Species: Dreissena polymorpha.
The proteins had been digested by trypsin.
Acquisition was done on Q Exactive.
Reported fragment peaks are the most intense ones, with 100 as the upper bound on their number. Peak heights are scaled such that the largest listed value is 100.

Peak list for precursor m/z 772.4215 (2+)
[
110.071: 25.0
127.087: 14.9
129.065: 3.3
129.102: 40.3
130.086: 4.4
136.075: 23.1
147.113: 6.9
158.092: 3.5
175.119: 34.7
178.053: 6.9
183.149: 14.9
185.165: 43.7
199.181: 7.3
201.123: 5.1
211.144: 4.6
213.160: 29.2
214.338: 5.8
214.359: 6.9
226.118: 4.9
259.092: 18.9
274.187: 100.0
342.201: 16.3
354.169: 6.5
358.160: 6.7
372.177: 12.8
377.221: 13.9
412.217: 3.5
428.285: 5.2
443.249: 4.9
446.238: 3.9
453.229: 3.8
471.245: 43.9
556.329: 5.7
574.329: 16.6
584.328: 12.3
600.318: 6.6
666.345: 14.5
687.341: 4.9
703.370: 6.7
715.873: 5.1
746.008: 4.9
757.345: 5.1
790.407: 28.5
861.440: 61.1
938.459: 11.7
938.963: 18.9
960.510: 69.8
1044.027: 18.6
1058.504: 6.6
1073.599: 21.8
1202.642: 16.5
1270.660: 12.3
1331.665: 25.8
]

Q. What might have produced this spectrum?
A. IVEEIVASEKGDVR [99%]

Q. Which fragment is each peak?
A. y1 (175.119); y2 (274.187); y4 (446.238); y5 (574.329); y6 (703.370); y7 (790.407); y8 (861.440); y9 (960.510); y10 (1073.599); y11 (1202.642); y12 (1331.665); y12++ (666.345); y13++ (715.873); b2 (213.160); b3 (342.201); b4 (471.245); b5 (584.328); b12 (1270.660); y1-NH3 (158.092); y5-H2O (556.329); b4-H2O (453.229); a2 (185.165); a4 (443.249); internal EE (259.092); internal VEE (358.160); internal EEI (372.177)

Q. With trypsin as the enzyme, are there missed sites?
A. n = 1; after K10.

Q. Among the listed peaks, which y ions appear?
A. y1, y2, y4, y5, y6, y7, y8, y9, y10, y11, y12 and y13.

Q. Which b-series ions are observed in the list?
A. b2, b3, b4, b5 and b12.